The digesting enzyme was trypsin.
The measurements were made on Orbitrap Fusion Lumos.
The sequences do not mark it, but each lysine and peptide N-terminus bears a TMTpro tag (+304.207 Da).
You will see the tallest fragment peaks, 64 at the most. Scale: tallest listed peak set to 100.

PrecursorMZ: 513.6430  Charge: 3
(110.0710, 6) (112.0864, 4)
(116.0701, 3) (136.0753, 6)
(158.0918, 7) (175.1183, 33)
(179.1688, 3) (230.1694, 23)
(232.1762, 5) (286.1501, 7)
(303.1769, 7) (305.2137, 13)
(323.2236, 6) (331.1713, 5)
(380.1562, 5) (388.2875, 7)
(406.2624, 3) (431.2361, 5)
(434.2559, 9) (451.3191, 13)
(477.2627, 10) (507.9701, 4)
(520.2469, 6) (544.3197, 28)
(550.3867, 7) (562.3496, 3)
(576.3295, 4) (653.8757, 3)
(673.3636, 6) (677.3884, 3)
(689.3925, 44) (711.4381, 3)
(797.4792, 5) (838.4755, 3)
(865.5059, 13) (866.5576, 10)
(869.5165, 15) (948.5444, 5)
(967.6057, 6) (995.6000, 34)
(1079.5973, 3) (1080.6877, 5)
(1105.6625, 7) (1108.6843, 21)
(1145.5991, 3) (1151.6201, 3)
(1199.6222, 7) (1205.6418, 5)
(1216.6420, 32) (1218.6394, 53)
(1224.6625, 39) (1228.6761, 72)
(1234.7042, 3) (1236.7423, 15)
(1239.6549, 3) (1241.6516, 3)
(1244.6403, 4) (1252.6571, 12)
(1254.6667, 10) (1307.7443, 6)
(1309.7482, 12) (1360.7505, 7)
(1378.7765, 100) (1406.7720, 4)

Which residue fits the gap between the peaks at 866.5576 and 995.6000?
That is a gap of 129.0424, so it matches glutamate (E) (residue mass 129.0426).

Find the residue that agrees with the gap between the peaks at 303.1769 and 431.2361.
The gap is 128.0592, which matches glutamine (Q), residue mass 128.0586.

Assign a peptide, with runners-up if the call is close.
#1 EKELQQR (prob. 99%)

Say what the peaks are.
Imm-R-NH3 112.0864; y1-NH3 158.0918; y1 175.1183; y2-NH3 286.1501; y2 303.1769; whole tag 305.2137; a1 406.2624; y3 431.2361; b1 434.2559; prec-NH3+++ 507.9701; y4 544.3197; y5 673.3636; b2 866.5576; a3 967.6057; b3 995.6000; a4 1080.6877; y6 1105.6625; b4 1108.6843; b5 1236.7423

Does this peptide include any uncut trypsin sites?
The enzyme failed to cut after K2, giving a count of 1.

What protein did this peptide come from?
Cell division cycle 5-like protein (Cdc5l, Q6A068), residues 781 to 787; the same sequence is also encoded elsewhere (other genes: 5).

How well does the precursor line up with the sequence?
m/z (calc) = 513.6431; error = -0.1 ppm.

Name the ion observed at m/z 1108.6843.
The ion b4 gives the peak at m/z 1108.6843; it corresponds to the first 4 residues (EKEL), charge 1+.